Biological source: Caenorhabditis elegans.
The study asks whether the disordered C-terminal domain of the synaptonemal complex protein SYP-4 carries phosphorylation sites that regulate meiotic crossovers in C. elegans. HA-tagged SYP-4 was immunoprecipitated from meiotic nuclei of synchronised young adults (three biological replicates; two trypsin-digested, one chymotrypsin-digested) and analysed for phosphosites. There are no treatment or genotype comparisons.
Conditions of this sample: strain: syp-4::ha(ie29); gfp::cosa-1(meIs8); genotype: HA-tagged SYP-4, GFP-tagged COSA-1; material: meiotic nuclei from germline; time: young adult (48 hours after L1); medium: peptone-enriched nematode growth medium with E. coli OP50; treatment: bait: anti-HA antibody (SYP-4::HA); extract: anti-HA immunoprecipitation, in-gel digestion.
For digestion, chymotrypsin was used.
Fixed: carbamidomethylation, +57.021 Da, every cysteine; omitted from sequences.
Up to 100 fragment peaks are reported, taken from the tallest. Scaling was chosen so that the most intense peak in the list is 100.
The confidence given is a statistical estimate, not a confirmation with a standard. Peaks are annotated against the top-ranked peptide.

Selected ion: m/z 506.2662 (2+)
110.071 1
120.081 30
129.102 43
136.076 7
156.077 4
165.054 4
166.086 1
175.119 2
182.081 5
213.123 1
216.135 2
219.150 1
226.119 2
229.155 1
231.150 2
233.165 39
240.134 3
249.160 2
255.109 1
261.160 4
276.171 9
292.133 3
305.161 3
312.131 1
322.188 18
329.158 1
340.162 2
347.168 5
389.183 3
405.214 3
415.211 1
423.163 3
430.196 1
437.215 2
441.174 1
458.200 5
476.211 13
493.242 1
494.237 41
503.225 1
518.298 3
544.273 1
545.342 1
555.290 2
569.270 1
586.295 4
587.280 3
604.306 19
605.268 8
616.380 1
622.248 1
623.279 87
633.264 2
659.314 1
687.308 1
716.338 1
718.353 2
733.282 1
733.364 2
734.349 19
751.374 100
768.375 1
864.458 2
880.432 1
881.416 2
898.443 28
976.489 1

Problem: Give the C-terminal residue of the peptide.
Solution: Phenylalanine, written F.

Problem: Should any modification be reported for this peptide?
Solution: None to report.

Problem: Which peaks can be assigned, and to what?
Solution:
120.081 imm. F
166.086 y1
233.165 a2
261.160 b2
276.171 FK internal
305.161 y2-NH3
322.188 y2
329.158 GDR internal
405.214 FKE internal
415.211 b7-NH3++
430.196 KEGD internal
437.215 y3
458.200 EGDR internal
494.237 y4
518.298 b4
605.268 y5-H2O
623.279 y5
733.364 y6-H2O
734.349 y6-NH3
751.374 y6
880.432 y7-H2O
881.416 y7-NH3
898.443 y7

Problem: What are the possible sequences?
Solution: LFKEGDRF (near certain, 99%)

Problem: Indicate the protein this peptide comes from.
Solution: Probable arginine kinase F46H5.3 (F46H5.3, Q10454), residues 228 to 235 (other genes whose proteins hold it: 1).

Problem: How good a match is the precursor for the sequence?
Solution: Theoretical m/z 506.2665; mass error -0.7 ppm.

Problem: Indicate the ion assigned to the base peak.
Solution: The ion y6 gives the peak at m/z 751.374; it corresponds to the last 6 residues (KEGDRF), charge 1+.

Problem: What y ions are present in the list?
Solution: y1, y2, y3, y4, y5, y6 and y7.